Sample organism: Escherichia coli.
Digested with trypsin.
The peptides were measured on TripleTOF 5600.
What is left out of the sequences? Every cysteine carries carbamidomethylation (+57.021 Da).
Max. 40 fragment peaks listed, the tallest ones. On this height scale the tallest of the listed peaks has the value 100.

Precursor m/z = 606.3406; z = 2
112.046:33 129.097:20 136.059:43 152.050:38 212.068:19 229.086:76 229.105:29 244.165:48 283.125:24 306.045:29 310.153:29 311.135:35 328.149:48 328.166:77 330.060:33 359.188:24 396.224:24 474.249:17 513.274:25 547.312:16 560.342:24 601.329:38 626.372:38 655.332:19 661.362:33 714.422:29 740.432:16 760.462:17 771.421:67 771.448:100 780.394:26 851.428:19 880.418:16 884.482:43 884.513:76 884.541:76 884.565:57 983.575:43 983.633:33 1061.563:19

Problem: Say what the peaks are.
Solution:
* 212.07 = b2-NH3
* 244.17 = y2
* 310.15 = b3-H2O
* 311.14 = b3-NH3
* 328.17 = b3
* 359.19 = y3
* 601.33 = y5
* 771.42 = y7
* 884.51 = y8
* 983.58 = y9

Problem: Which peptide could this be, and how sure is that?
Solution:
  NNVIGLLEDPK (high)

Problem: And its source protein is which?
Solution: Tryptophan--tRNA ligase (trpS, P67589), residues 204 to 214.